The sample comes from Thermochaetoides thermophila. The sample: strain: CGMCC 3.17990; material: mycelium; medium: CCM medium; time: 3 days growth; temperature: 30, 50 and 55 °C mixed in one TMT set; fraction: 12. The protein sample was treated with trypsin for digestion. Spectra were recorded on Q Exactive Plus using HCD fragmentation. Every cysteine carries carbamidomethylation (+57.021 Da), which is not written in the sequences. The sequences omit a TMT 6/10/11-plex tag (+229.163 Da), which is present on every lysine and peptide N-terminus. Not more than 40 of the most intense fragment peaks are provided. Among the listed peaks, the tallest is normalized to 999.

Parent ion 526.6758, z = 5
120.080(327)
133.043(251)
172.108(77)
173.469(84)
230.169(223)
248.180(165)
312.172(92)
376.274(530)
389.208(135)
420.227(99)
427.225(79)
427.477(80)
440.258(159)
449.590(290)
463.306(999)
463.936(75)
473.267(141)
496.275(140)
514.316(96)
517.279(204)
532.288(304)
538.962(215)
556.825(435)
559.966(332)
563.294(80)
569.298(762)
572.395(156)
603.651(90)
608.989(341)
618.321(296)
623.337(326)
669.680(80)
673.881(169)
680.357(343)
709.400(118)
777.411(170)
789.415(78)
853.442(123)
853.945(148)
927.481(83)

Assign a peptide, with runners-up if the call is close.
  THTGEKPHACQFPGCSK: confident

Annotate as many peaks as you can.
  120.080 immonium F
  133.043 immonium C(cam)
  230.169 cleaved tag
  312.172 y3++
  376.274 y1
  389.208 y5++
  449.590 b8+++
  463.306 y2
  473.267 b9+++
  556.825 b6++
  569.298 b11+++
  618.321 b12+++
  623.337 y3
  669.680 b14+++
  673.881 b8++
  680.357 y4
  709.400 b9++
  777.411 y5
  789.415 b10++
  853.442 b11++
  853.945 b11++ 13C